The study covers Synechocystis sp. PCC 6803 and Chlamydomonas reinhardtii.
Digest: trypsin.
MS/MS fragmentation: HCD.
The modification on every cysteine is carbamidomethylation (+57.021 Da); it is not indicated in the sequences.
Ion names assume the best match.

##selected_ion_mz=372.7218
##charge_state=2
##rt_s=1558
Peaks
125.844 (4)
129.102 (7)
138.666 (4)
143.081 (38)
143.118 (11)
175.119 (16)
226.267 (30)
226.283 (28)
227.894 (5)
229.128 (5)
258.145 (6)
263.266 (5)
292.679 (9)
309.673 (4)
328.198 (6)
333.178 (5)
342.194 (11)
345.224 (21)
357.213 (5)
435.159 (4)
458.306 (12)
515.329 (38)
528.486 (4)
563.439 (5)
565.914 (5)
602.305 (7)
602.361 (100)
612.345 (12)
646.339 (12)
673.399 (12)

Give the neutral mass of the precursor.
A neutral mass of 743.429 Da follows from (m/z − 1.00728) × 2.

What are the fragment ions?
175.12 -> y1 +R; 345.22 -> y3 +VA; 458.31 -> y4 +L; 515.33 -> y5 +G; 602.36 -> y6 +S; 673.40 -> y7 +A; 143.08 -> b2 +AA; 229.13 -> y2-NH3; 328.20 -> y3-NH3; 292.68 -> y6-H2O²⁺; 258.15 -> int. SGL; 357.21 -> int. SGLV

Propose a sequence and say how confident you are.
AASGLVAR [0.99]